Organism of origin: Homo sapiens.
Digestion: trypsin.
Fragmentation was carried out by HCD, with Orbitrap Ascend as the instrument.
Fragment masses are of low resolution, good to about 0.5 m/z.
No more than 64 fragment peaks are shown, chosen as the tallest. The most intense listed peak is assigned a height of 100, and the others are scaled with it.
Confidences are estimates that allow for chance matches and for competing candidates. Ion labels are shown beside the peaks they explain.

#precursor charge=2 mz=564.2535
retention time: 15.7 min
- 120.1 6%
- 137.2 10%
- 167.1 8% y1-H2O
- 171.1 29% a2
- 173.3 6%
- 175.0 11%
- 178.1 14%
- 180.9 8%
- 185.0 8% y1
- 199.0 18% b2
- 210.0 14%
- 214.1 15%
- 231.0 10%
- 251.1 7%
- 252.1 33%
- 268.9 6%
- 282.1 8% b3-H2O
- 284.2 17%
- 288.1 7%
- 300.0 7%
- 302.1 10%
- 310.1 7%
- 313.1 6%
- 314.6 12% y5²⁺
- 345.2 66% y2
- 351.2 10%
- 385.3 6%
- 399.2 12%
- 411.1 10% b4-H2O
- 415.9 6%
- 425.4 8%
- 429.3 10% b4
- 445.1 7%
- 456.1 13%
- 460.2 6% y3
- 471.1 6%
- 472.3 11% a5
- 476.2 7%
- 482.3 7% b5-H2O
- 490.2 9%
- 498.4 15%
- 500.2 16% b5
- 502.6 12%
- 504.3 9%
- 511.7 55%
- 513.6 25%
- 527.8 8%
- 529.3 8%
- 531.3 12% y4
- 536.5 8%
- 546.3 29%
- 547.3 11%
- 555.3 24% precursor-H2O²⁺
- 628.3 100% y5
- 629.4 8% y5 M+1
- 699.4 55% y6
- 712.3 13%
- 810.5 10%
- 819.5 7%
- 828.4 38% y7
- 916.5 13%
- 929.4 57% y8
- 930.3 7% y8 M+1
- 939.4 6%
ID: TPTEAPADC[Carbamidomethyl]R[Label:13C(6)15N(4)]
Conf.: 0.99
Modified residues: carbamidomethylation on C9 and a heavy SILAC label on R10
Chemical formula: C38[13C]6H72N10[15N]4O18S
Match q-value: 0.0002
Source protein: E3 ubiquitin-protein ligase HUWE1 (HUWE1, Q7Z6Z7)
Taxon: Homo sapiens
Observed mass: 1126.492 Da
Residues the ladder does not order: T1-P2